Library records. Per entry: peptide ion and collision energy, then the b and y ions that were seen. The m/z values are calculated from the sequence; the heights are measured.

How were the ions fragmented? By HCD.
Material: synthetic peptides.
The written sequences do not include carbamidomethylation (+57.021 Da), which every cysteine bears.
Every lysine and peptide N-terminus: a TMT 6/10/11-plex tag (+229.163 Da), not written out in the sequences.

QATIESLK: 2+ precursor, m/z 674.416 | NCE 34
358.229:999 b1
376.276:629 y1
429.266:529 b2
530.314:509 b3
576.392:500 y3
705.434:460 y4
990.603:420 y7
772.440:400 b5
643.398:330 b4
919.566:280 y6
859.472:230 b6
818.518:220 y5
489.360:180 y2
972.556:120 b7

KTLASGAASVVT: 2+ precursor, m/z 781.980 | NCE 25
722.450:999 b11++
672.916:679 b10++
623.382:440 b9++
579.866:130 b8++
219.134:40 y2
544.347:40 b7++
1158.725:20 b8
1245.757:20 b9
1344.825:20 b10
872.597:10 b4
1087.688:10 b7

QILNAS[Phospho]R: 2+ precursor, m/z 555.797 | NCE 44
358.229:999 b1
471.313:769 b2
175.119:579 y1
584.397:400 b3
698.440:290 b4
769.477:50 b5

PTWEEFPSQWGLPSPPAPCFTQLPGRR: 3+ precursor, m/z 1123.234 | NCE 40
872.435:999 b5
1019.504:909 b6
743.393:410 b4
175.119:360 y1
748.893:220 y13++
428.271:210 b2
614.350:170 b3
1231.636:130 y10
1331.647:120 b9
485.294:100 y4
700.367:100 y12++
616.322:90 y10++
1203.588:80 b8
840.936:70 y15++
1248.634:60 y22++
1574.748:50 b11
651.840:40 y11++
598.378:30 y5

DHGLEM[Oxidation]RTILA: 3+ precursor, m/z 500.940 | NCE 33
241.632:999 b2++
270.142:899 b3++
539.278:669 b3
593.298:519 b8++
345.197:460 b1
649.840:430 b9++
203.139:300 y2
482.256:290 b2
326.684:230 b4++
391.206:170 b5++
542.774:150 b7++
652.362:70 b4
849.450:70 y7
720.407:60 y6
573.372:50 y5
781.404:50 b5
706.382:40 b10++
464.723:20 b6++
510.281:10 y9++
1019.555:10 y9

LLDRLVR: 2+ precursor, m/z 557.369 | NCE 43
175.119:999 y1
571.365:652 b3
343.254:463 b1
387.271:421 y3
364.237:337 b4++
456.338:294 b2
470.313:200 b6++
274.187:116 y2
272.190:74 y4++
420.779:74 b5++
727.466:74 b4
386.245:21 y6++
771.484:21 y6
840.550:11 b5

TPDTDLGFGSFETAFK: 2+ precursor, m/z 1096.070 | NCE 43
331.218:999 b1
759.372:679 b5
376.276:649 y1
543.298:559 b3
523.344:470 y2
594.381:310 y3
695.429:290 y4
929.478:200 b7
872.456:110 b6
1115.593:110 y8
824.472:100 y5
971.540:80 y6
1262.662:70 y9
1319.683:70 y10
1076.546:60 b8
644.345:50 b4
1058.572:50 y7
1133.568:40 b9
1432.767:40 y11
1220.600:30 b10

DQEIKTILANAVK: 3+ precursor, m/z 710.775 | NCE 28
643.890:999 b7++
700.432:899 b8++
587.348:649 b6++
844.545:639 y6
731.461:629 y5
735.950:609 b9++
376.276:579 y1
792.972:549 b10++
828.490:509 b11++
660.424:460 y4
475.344:350 y2
536.824:320 b5++
893.564:320 y12++
602.298:260 b3
878.024:260 b12++
546.381:240 y3
345.197:230 b1
765.013:170 y10++
1058.677:170 y8
957.629:150 y7
715.382:140 b4
708.471:130 y9++
829.534:100 y11++
473.256:90 b2
1286.772:50 b7
1173.688:40 b6
1399.856:40 b8
1072.640:30 b5
1584.936:20 b10

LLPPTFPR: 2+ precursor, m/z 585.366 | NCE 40
456.338:999 b2
343.254:969 b1
714.393:679 y6
827.477:220 y7
272.172:210 y2
175.119:150 y1
617.341:140 y5
751.492:130 b5
419.240:60 y3
553.391:50 b3
898.560:50 b6
357.700:30 y6++
520.288:30 y4
309.174:10 y5++

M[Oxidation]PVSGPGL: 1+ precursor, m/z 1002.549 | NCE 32
377.206:999 b1
626.351:989 y7
286.176:470 y3
573.327:350 b3
430.230:280 y5
660.359:250 b4
717.380:220 b5
343.198:200 y4
474.258:60 b2
529.298:30 y6
871.455:30 b7

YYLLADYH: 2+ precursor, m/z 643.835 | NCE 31
968.529:999 b6
156.077:549 y1
669.381:320 b3
782.465:260 b4
319.140:250 y2
1131.592:230 b7
556.297:130 b2
853.502:120 b5
393.234:80 b1
434.167:40 y3
505.204:30 y4

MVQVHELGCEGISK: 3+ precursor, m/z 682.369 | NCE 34
477.257:999 b6++
412.736:779 b5++
687.406:679 b4
463.308:519 y2
588.338:490 b3
633.413:420 y4
979.508:250 y7
562.310:210 b8++
376.276:200 y1
533.799:190 b7++
762.456:180 y5
460.279:120 b2
576.392:120 y3
735.358:110 b11++
1092.592:110 y8
922.487:90 y6
361.211:70 b1
642.326:70 b9++
706.847:70 b10++
824.465:70 b5
679.850:50 y10++
953.508:40 b6
1221.635:40 y9
791.900:20 b12++
1066.592:10 b7

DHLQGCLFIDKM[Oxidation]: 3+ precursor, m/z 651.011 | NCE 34
482.256:999 b2
470.729:949 b6++
362.203:799 b4++
390.714:699 b5++
595.340:490 b3
638.338:360 y3
345.197:330 b1
523.311:280 y2
527.271:250 b7++
751.422:190 y4
298.174:140 b3++
723.399:140 b4
780.420:130 b5
241.632:120 b2++
898.491:120 y5
166.053:80 y1
940.451:80 b6
1053.535:50 b7
376.215:40 y4++
600.805:30 b8++
262.159:20 y2++
449.749:20 y5++
1011.575:20 y6
1200.603:20 b8
319.673:10 y3++
506.291:10 y6++
1228.627:10 y8